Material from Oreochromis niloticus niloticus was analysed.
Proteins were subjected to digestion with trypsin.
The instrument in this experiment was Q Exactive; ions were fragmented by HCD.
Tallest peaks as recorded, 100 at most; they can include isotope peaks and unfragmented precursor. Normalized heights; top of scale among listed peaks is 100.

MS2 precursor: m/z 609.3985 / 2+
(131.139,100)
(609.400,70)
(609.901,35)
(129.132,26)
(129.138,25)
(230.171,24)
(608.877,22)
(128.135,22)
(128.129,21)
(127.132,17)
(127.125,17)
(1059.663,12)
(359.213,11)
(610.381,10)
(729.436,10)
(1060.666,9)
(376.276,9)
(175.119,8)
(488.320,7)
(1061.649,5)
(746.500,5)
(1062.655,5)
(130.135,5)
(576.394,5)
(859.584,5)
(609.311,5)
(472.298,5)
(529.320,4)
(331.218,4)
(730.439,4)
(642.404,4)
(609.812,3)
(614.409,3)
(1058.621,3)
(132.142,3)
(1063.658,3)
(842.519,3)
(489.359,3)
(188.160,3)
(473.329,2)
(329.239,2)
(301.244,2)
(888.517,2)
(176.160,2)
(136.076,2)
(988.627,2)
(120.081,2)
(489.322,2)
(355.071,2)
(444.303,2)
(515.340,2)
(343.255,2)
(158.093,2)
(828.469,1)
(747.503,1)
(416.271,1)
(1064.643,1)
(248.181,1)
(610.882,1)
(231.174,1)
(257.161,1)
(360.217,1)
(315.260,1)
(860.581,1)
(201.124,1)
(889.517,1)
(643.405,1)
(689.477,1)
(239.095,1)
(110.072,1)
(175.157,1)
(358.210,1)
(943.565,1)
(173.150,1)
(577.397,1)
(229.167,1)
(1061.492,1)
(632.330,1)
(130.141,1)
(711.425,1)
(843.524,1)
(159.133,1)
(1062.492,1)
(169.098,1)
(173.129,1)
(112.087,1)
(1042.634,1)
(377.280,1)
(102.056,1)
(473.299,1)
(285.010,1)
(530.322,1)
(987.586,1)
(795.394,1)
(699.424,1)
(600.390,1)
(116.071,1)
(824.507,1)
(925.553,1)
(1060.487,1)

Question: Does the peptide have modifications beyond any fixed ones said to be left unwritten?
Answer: Yes, this peptide carries a TMT 6/10/11-plex tag on the N-terminus and a TMT 6/10/11-plex tag on K7.

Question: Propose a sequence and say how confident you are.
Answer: [TMT6plex]-ELGLSLK[TMT6plex]
Assignment confidence: firm
Not ruled out: none

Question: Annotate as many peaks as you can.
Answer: 102.056 = imm(E) | 127.125 = reporter | 127.132 = reporter | 128.129 = reporter | 128.135 = reporter | 129.132 = reporter | 129.138 = reporter | 130.135 = reporter | 130.141 = reporter | 131.139 = reporter | 132.142 = reporter isotope | 230.171 = intact tag | 231.174 = intact tag isotope | 331.218 = a1 | 359.213 = b1 | 360.217 = b1 isotope | 376.276 = y1 | 377.280 = y1 isotope | 444.303 = a2 | 472.298 = b2 | 473.299 = b2 isotope | 489.359 = y2 | 529.320 = b3 | 530.322 = b3 isotope | 576.394 = y3 | 577.397 = y3 isotope | 600.390 = prec-H2O++ | 609.400 = prec++ | 609.901 = prec++ isotope | 614.409 = a4 | 642.404 = b4 | 643.405 = b4 isotope | 689.477 = y4 | 711.425 = b5-H2O | 729.436 = b5 | 730.439 = b5 isotope | 746.500 = y5 | 747.503 = y5 isotope | 824.507 = b6-H2O | 842.519 = b6 | 843.524 = b6 isotope | 859.584 = y6 | 860.581 = y6 isotope

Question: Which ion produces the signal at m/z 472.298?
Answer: The m/z 472.298 peak is b2, meaning the first 2 residues (EL), charge 1+.